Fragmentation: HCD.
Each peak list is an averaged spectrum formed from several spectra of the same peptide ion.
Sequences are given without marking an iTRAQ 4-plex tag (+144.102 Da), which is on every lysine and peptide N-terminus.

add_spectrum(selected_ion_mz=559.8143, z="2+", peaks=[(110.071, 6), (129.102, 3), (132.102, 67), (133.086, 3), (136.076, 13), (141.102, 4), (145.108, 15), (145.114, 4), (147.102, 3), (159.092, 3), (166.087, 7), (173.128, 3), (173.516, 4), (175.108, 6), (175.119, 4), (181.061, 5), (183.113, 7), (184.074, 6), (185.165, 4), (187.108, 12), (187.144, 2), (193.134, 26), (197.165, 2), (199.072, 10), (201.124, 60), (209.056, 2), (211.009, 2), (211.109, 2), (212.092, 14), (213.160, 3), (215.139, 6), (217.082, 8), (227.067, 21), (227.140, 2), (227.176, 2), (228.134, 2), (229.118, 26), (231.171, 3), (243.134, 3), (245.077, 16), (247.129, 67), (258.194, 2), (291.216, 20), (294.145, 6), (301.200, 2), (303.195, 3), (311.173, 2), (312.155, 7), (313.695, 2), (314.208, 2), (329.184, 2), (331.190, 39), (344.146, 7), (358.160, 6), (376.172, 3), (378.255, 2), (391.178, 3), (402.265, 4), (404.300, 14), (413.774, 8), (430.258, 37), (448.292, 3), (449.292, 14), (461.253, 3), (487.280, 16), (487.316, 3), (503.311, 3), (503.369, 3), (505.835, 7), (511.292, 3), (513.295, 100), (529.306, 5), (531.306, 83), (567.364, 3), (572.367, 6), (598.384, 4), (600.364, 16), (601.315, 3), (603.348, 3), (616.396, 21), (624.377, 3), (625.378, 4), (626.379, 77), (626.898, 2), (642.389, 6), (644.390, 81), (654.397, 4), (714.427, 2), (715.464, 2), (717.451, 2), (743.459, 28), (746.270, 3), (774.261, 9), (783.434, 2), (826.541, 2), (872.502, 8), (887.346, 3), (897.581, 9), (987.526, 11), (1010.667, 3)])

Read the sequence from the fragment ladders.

The precursor, m/z 559.8143 with charge state 2+, has neutral mass 1117.614 Da.

The y series is read from the C-terminus and starts from water plus a proton (19.018):
y1 132.102: +113.084 = L/I
y2 247.129: +115.027 = D
y3 376.172: +129.043 = E
Step from the last y ion to MH+: 742.45 = a stretch that the mass alone does not identify

b series, N-terminal residue first, counted from a proton (1.007):
b1 331.190: +330.183 = W with the terminal +144.10
b2 430.258: +99.068 = V
b3 531.306: +101.048 = T
b4 644.390: +113.084 = L/I
b5 743.459: +99.069 = V
b6 872.502: +129.043 = E
b7 987.526: +115.024 = D
Remaining mass between the last b ion and MH+ - H2O: 113.08 = L/I

The sequence assigned to this spectrum is WVTLVEDI, and its computed mass is 1117.614 Da. Note that the steps do not separate L from I.

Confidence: 0.99
Marked peaks:
132.102,y1
145.108,intact tag
159.092,imm(W)
173.128,internal VT-CO
183.113,internal VT-H2O
185.165,internal LV-CO
187.144,internal TL-CO
201.124,internal VT
213.160,internal LV
215.139,internal TL
217.082,internal ED-CO
227.067,internal ED-H2O
229.118,y2-H2O
245.077,internal ED
247.129,y2
303.195,a1
314.208,internal VTL
331.190,b1
344.146,internal VED
358.160,y3-H2O
376.172,y3
402.265,a2
430.258,b2
503.311,a3
513.295,b3-H2O
531.306,b3
616.396,a4
626.379,b4-H2O
644.390,b4
715.464,a5
743.459,b5
872.502,b6
987.526,b7